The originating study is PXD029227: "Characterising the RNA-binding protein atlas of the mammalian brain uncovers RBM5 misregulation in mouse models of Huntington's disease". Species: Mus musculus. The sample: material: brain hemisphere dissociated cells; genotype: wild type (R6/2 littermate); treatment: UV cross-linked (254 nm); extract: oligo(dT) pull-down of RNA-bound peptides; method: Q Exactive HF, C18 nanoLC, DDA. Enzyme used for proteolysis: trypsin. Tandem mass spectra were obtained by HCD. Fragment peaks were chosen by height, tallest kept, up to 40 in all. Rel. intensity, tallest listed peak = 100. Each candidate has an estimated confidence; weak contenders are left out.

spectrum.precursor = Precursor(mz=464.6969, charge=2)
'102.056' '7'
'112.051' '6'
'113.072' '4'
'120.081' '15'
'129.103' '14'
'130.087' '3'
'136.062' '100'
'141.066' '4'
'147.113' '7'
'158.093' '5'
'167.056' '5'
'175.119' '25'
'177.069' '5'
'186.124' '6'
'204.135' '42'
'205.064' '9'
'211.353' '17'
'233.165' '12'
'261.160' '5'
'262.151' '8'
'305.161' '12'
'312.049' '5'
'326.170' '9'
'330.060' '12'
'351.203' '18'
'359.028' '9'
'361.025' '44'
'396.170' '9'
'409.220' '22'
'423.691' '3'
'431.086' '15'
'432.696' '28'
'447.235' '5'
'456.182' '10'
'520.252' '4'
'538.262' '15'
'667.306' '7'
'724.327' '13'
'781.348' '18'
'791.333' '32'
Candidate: M[Oxidation]GGEEFSR [0.99]
Chemical formula: C37H57N11O15S | Calculated mass: 927.3756 Da | Error: +3.9 ppm | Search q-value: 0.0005 | Source protein: Atlastin-1 (Atl1, Q8BH66) | Taxon: Mus musculus | Order not fixed by the main ion series: none
Peak labels: {"102.056": "E immonium", "120.081": "F immonium", "141.066": "b2-CH4SO", "158.093": "y1-NH3", "175.119": "y1", "177.069": "a2", "205.064": "b2", "262.151": "y2", "409.220": "y3", "432.696": "parent-CH4SO 2+", "456.182": "parent-NH3 2+", "520.252": "y4-H2O", "538.262": "y4", "667.306": "y5", "724.327": "y6", "781.348": "y7"}